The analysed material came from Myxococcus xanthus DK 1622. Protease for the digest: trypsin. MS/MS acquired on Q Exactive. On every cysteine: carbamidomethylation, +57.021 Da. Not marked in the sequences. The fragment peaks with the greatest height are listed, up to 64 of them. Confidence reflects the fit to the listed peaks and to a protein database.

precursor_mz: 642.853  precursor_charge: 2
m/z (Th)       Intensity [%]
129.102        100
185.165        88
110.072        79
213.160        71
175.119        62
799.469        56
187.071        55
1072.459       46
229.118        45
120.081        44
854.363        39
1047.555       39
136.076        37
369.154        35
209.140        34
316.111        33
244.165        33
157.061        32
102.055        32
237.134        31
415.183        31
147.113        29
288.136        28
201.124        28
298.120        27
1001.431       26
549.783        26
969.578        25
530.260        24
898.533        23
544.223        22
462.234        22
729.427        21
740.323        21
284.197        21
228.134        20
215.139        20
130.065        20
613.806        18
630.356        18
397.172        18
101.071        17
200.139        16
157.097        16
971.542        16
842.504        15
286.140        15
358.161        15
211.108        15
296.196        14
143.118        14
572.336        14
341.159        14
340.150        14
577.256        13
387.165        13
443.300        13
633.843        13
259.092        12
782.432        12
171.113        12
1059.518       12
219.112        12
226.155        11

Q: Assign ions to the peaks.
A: [(147.113, "y(1) +K"), (244.165, "y(2) +P"), (443.300, "y(4) +AK"), (572.336, "y(5) +E"), (799.469, "y(7) +NL"), (898.533, "y(8) +V"), (969.578, "y(9) +A"), (387.165, "b(3) +EWA"), (129.102, "y(1)-H2O"), (226.155, "y(2)-H2O"), (782.432, "y(7)-NH3"), (298.120, "b(2)-H2O"), (369.154, "b(3)-H2O"), (102.055, "a(1)"), (288.136, "a(2)"), (633.843, "parent-H2O++")]

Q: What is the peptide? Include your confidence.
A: EWAVNLEAKPK [confident, 99%]
Further peaks fit a co-eluting peptide: VLAFNYDTGER (2+), giving y(1) 175.119, b(2) 213.160, b(3) 284.197, y(5) 577.256, y(6) 740.323, y(7) 854.363, y(8) 1001.431